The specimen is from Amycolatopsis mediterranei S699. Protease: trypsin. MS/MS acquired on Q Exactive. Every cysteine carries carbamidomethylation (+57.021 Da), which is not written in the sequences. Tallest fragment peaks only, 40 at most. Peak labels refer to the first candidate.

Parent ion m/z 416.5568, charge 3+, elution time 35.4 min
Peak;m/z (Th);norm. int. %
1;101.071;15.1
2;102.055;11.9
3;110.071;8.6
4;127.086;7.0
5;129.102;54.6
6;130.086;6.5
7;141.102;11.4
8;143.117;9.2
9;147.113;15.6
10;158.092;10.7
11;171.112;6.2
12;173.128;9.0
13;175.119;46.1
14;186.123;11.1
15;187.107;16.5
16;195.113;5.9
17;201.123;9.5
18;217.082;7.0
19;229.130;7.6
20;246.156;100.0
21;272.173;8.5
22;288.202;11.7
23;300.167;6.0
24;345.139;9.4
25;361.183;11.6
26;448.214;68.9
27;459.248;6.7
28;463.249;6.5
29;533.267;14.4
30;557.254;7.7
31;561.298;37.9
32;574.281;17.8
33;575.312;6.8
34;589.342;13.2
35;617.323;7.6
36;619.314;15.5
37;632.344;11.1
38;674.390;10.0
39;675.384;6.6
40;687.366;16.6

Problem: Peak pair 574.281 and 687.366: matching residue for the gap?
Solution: Peak-to-peak difference 113.085; matches leucine or isoleucine (L/I), residue mass 113.084.

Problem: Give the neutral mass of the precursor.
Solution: The m/z less the proton mass (1.00728), all multiplied by 3, is 1246.649 Da.

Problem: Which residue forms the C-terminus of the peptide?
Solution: R, that is, arginine.

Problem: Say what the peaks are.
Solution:
mz,ion
246.156,y2
448.214,y4
175.119,y1
561.298,y5
574.281,b5
687.366,b6
101.071,imm Q
102.055,imm E
361.183,y3
158.092,y1-NH3
201.123,internal-LS
345.139,internal-SEQ
173.128,internal-LS-CO
557.254,b5-NH3
229.130,y2-NH3
217.082,internal-SE

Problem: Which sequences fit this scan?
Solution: TKSEQLLSDAR, 98%

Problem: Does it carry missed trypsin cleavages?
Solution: 1: after K2.

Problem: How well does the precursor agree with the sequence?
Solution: Error in ppm: -2.5 (calculated m/z 416.5579).

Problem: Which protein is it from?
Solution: Cell wall synthesis protein Wag31 (RAM_15050, A0A9R0NVQ0), residues 147 to 157.

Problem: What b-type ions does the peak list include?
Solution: b5 and b6.